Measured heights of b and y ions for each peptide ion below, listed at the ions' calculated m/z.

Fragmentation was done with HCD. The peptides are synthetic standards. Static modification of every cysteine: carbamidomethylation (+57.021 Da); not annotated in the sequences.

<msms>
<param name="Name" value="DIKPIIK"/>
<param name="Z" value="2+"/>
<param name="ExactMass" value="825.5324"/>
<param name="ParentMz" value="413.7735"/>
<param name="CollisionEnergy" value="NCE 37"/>
<peak_mz>147.113 229.118 235.670 260.197 299.718 356.260 357.213 373.281 454.266 470.334 567.350 598.429 680.434 711.513</peak_mz>
<i>0.73 0.12 0.02 0.78 0.03 0.03 0.05 0.13 0.13 1.00 0.20 0.43 0.01 0.01</i>
<ann>"y1" "b2" "y4²⁺" "y2" "y5²⁺" "y6²⁺" "b3" "y3" "b4" "y4" "b5" "y5" "b6" "y6"</ann>
</msms>

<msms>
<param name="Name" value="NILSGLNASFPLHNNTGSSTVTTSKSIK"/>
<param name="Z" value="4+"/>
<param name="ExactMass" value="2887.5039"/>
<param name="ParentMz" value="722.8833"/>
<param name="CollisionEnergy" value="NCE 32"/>
<peak_mz>147.113 159.113 228.134 260.197 332.205 341.218 347.229 351.205 382.729 428.250 432.263 475.324 482.787 485.272 526.303 562.356 569.819 598.330 624.666 648.854 663.404 673.688 702.699 726.378 762.897 764.451 783.436 831.426 847.436 850.105 863.520 870.468 887.800 919.463 936.495 964.567 1010.029 1051.599 1053.545 1089.063 1138.631 1146.085 1195.653 1231.138 1274.654 1296.701 1410.743 1524.786</peak_mz>
<i>0.12 0.01 1.00 0.04 0.02 0.28 0.11 0.01 0.05 0.05 0.03 0.04 0.03 0.06 0.05 0.08 0.03 0.03 0.04 0.02 0.10 0.01 0.03 0.03 0.03 0.32 0.02 0.15 0.03 0.03 0.12 0.04 0.03 0.02 0.44 0.07 0.16 0.06 0.28 0.15 0.07 0.16 0.07 0.02 0.02 0.03 0.03 0.04</i>
<ann>"y1" "y4³⁺" "b2" "y2" "y6²⁺" "b3" "y3" "y10³⁺" "y7²⁺" "b4" "y8²⁺" "y4" "y9²⁺" "b5" "y10²⁺" "y5" "y11²⁺" "y12²⁺" "y18³⁺" "y13²⁺" "y6" "y19³⁺" "y20³⁺" "y21³⁺" "y15²⁺" "y7" "b8" "y16²⁺" "b16²⁺" "y25³⁺" "y8" "b9" "y26³⁺" "b18²⁺" "y18²⁺" "y9" "y19²⁺" "y10" "y20²⁺" "y21²⁺" "y11" "y22²⁺" "y12" "y24²⁺" "y25²⁺" "y13" "y14" "y15"</ann>
</msms>

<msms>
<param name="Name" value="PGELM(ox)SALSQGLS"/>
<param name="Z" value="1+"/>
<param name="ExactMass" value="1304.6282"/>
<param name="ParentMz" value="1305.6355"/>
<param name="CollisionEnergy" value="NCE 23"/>
<peak_mz>397.208 544.244 604.330 631.276 702.313 762.399 815.397 902.429 909.435 1022.519 1030.487 1087.509 1200.593 1208.583</peak_mz>
<i>0.03 0.12 0.02 0.09 0.28 0.03 0.64 0.27 0.05 0.05 0.49 0.19 1.00 0.02</i>
<ann>"b4" "b5" "y6" "b6" "b7" "y8" "b8" "b9" "y9" "y10" "b10" "b11" "b12" "y12"</ann>
</msms>

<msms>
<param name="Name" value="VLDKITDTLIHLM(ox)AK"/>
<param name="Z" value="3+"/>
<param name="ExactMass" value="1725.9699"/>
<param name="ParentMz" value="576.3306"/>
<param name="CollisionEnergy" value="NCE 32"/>
<peak_mz>147.113 213.160 308.168 328.187 364.710 365.185 421.252 443.748 456.282 471.776 478.269 500.290 529.289 569.366 579.813 615.328 625.361 636.355 670.413 681.903 700.403 728.412 755.421 757.916 785.440 790.939 814.458 841.496 886.488 999.572 1057.571 1112.656 1158.619 1271.703</peak_mz>
<i>0.21 0.34 0.51 0.11 0.28 0.19 0.07 0.06 0.10 0.35 0.50 0.04 0.08 0.17 0.47 1.00 0.10 0.44 0.06 0.04 0.27 0.50 0.05 0.62 0.24 0.03 0.18 0.11 0.33 0.24 0.12 0.07 0.27 0.10</i>
<ann>"y1" "b2" "y5²⁺" "b3" "y6²⁺" "y3" "y7²⁺" "b8²⁺" "b4" "y8²⁺" "y4" "b9²⁺" "y9²⁺" "b5" "y10²⁺" "y5" "b11²⁺" "y11²⁺" "b6" "b12²⁺" "y12²⁺" "y6" "b13²⁺" "y13²⁺" "b7" "b14²⁺" "y14²⁺" "y7" "b8" "b9" "y9" "b10" "y10" "y11"</ann>
</msms>

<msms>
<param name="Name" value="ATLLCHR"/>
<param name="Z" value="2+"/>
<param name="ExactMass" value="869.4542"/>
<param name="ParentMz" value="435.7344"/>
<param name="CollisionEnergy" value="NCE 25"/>
<peak_mz>173.092 175.119 286.176 312.178 349.692 399.260 400.216 472.209 585.293 698.377</peak_mz>
<i>0.28 0.71 0.07 0.40 0.87 0.06 0.33 1.00 0.94 0.72</i>
<ann>"b2" "y1" "b3" "y2" "y5²⁺" "b4" "y6²⁺" "y3" "y4" "y5"</ann>
</msms>

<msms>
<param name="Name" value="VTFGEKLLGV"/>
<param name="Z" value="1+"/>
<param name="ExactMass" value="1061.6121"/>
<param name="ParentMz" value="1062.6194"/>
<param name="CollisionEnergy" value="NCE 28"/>
<peak_mz>201.123 348.192 405.213 529.371 534.256 658.413 662.351 715.435 775.435 862.503 888.519 945.540 963.551</peak_mz>
<i>0.01 0.01 0.04 0.13 0.19 0.02 0.25 0.07 1.00 0.09 0.90 0.18 0.05</i>
<ann>"b2" "b3" "b4" "y5" "b5" "y6" "b6" "y7" "b7" "y8" "b8" "b9" "y9"</ann>
</msms>

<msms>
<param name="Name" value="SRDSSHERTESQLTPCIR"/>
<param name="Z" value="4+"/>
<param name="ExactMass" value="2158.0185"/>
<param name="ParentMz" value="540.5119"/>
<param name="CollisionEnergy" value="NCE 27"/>
<peak_mz>175.119 273.147 288.203 323.671 359.167 395.846 424.857 448.234 467.543 505.238 538.920 545.286 593.266 636.782 646.334 662.310 700.811 745.375 757.353 759.418 807.877</peak_mz>
<i>0.01 0.20 0.01 0.05 0.01 0.01 0.01 0.04 0.29 0.08 0.31 1.00 0.03 0.06 0.19 0.01 0.79 0.01 0.50 0.05 0.09</i>
<ann>"y1" "y4²⁺" "y2" "y5²⁺" "b3" "b10³⁺" "b11³⁺" "y3" "b12³⁺" "b13³⁺" "b14³⁺" "y4" "b10²⁺" "b11²⁺" "y5" "b17³⁺" "b12²⁺" "y12²⁺" "b13²⁺" "y6" "b14²⁺"</ann>
</msms>

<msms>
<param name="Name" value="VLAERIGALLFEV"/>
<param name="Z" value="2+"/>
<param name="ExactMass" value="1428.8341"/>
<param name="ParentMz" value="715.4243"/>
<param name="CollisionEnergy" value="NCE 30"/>
<peak_mz>118.086 213.160 247.129 284.197 394.197 405.745 413.239 462.287 507.281 518.829 569.341 592.364 620.365 656.885 682.425 739.446 810.483 923.567 1017.609 1036.651 1146.652 1183.720 1217.689 1312.762 1330.773</peak_mz>
<i>0.05 0.19 0.20 0.03 0.19 0.04 0.02 0.26 0.03 0.17 0.08 0.04 0.01 0.02 0.08 0.05 0.21 0.63 0.03 1.00 0.03 0.43 0.19 0.07 0.02</i>
<ann>"y1" "b2" "y2" "b3" "y3" "b8²⁺" "b4" "b9²⁺" "y4" "b10²⁺" "b5" "b11²⁺" "y5" "b12²⁺" "b6" "b7" "b8" "b9" "y9" "b10" "y10" "b11" "y11" "b12" "y12"</ann>
</msms>

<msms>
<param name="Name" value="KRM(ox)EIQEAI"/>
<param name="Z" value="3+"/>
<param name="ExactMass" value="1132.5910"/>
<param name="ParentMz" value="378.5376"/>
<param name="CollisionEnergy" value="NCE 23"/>
<peak_mz>132.102 203.139 281.144 337.686 401.716 466.237 501.755 674.365</peak_mz>
<i>0.66 0.09 0.04 0.05 0.36 1.00 0.90 0.04</i>
<ann>"y1" "y2" "b4²⁺" "b5²⁺" "b6²⁺" "b7²⁺" "b8²⁺" "b5"</ann>
</msms>

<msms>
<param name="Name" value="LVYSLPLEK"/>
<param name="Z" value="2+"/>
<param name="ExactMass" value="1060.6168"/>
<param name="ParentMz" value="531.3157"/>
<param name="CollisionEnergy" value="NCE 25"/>
<peak_mz>147.113 213.160 276.155 300.192 376.223 389.239 425.239 463.255 474.774 486.292 576.339 599.376 686.408 849.472 915.519 948.540</peak_mz>
<i>0.01 0.35 0.01 0.01 0.02 0.01 0.12 0.01 0.01 0.13 0.01 0.06 0.17 1.00 0.01 0.05</i>
<ann>"y1" "b2" "y2" "y5²⁺" "b3" "y3" "y7²⁺" "b4" "y8²⁺" "y4" "b5" "y5" "y6" "y7" "b8" "y8"</ann>
</msms>